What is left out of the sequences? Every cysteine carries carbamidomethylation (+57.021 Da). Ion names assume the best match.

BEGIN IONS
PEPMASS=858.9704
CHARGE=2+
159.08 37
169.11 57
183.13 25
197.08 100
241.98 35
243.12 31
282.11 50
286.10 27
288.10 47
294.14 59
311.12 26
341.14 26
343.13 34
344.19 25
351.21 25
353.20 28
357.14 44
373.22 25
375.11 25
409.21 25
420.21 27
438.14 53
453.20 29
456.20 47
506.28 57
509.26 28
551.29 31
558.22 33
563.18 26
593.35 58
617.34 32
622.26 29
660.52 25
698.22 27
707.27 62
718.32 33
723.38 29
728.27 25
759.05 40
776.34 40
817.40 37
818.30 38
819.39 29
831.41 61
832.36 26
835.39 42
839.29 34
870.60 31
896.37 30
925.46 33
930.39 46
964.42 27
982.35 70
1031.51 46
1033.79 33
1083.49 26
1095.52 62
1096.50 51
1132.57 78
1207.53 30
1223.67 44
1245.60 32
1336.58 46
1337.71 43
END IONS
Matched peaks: y2+ +FK 294.14 | y3+ +D 409.21 | y4+ +P 506.28 | y5+ +S 593.35 | y6+ +N 707.27 | y7+ +Q 835.39 | y8+ +F 982.35 | y9+ +L 1095.52 | y10+ +Q 1223.67 | y11+ +I 1336.58 | y12++ +V 718.32 | b3+ +LAP 282.11 | b6+ +VIQ 622.26 | y8-H2O+ 964.42 | a4+ 353.20 | y9+ 13C 1096.50 | y11+ 13C 1337.71
Top candidate: LAPVIQLFQNSPDFK
Reliability: 99%
Alternatives: none
Modifications: none
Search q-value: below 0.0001
Protein's organism: Trichodesmium erythraeum
Observed mass: 1715.926 Da
Order taken from the database: L1-P3, F14-K15

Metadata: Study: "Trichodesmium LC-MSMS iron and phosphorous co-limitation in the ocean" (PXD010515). The sample originates from Trichodesmium erythraeum IMS101. Conditions of this sample: strain: IMS101. The digest was prepared with trypsin. MS used: Orbitrap Fusion. Fragments were measured at unit resolution, so match them within 0.5 m/z.